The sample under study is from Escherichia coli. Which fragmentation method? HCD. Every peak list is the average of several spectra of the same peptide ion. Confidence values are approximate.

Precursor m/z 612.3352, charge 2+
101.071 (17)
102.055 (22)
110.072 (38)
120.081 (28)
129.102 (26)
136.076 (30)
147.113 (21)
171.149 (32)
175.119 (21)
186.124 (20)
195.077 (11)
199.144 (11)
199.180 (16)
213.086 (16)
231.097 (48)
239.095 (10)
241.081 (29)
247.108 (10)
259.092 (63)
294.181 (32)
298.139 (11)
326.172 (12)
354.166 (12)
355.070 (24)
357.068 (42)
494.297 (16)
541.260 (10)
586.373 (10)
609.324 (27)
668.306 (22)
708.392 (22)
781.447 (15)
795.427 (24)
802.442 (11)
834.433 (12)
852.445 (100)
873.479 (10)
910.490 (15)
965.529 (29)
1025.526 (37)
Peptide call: VVSGETLLSYR
Match probability: 60%
Explained peaks: 102.055 (immonium E); 136.076 (immonium Y); 171.149 (a2); 175.119 (y1); 199.144 (b2); 781.447 (b8-H2O); 1025.526 (y9)